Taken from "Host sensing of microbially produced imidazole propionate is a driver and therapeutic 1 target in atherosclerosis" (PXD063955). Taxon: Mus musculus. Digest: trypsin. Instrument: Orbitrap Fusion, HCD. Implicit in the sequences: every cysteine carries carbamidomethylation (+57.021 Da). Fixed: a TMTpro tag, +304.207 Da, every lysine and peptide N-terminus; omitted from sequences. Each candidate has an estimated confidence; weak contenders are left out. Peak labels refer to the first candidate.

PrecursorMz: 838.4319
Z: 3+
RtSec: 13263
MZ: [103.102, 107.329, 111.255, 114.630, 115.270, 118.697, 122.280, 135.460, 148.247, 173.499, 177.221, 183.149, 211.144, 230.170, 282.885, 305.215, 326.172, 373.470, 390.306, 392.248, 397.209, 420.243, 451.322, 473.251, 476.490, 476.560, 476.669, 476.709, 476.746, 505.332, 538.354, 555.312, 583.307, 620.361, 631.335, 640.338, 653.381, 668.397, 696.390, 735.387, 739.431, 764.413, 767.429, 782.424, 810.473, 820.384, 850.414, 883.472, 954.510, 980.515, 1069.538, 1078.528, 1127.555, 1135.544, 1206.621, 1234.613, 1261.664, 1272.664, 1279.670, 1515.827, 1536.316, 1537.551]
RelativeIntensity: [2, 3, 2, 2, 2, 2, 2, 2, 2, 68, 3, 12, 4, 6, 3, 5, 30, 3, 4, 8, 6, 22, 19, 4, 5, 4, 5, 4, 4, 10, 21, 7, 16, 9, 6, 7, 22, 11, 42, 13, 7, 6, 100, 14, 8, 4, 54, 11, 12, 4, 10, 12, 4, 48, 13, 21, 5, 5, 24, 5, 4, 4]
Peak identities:
183.149 → int. PL-CO
211.144 → int. PL
305.215 → intact tag
326.172 → int. PLD
392.248 → b_1
397.209 → int. PLDA
451.322 → y_1
505.332 → b_2
538.354 → y_2
583.307 → y_8-NH3++
620.361 → b_3
631.335 → y_9-H2O++
640.338 → y_9++
653.381 → y_3
735.387 → b_4
764.413 → y_4-H2O
782.424 → y_4
850.414 → b_5
883.472 → y_5
954.510 → y_6
1069.538 → y_7
1078.528 → b_7
1135.544 → b_8
1206.621 → a_9
1234.613 → b_9
1261.664 → y_9-H2O
1279.670 → y_9
Candidate: SLDDDLDGVPLDATEDSK
Confidence: 99%
Next best: none
Monoisotopic mass: 2512.2678 Da; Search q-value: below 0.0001; Protein's organism: Mus musculus; Residues whose order the peaks leave open: L6-D7, P10-L11